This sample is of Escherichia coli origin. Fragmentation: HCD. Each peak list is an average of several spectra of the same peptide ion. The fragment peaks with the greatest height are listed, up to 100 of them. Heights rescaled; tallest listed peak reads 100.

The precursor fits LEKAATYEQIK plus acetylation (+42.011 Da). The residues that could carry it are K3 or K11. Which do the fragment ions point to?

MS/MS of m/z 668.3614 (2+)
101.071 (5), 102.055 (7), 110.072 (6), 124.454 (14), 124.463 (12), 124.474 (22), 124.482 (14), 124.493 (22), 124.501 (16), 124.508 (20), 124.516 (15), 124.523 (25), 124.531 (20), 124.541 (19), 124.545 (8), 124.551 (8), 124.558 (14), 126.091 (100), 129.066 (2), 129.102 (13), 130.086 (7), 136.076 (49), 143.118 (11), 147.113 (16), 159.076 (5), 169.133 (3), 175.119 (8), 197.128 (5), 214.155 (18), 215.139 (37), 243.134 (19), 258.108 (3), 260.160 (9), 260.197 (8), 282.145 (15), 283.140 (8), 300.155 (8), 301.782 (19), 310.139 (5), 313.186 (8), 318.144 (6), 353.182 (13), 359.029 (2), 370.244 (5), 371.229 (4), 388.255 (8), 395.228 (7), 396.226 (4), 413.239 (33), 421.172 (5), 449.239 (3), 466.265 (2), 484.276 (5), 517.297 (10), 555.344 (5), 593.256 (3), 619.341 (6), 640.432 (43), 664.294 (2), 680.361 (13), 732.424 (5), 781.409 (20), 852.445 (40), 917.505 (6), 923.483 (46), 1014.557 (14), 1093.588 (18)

Modification at K3 explains y6 at 781.409, y7 at 852.445 and y8 at 923.483; modification at K11 does not. site: K3 | peptide: LEK[Acetyl]AATYEQIK.

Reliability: 99%
Peak labels: 126.09 = immonium K(ac)-NH3, 136.08 = immonium Y, 923.48 = y8, 852.45 = y7, 215.14 = a2, 413.24 = b3, 781.41 = y6, 243.13 = b2, 1093.59 = y9, 147.11 = y1, 680.36 = y5, 129.10 = y1-H2O, 143.12 = immonium K(ac), 517.30 = y4, 313.19 = int(K[Acetyl]AA), 260.20 = y2, 388.26 = y3, 130.09 = y1-NH3, 395.23 = b3-H2O, 102.06 = immonium E, 421.17 = int(YEQ), 101.07 = immonium Q, 370.24 = y3-H2O, 484.28 = b4, 371.23 = y3-NH3, 396.23 = b3-H2O iso1, 466.27 = b4-H2O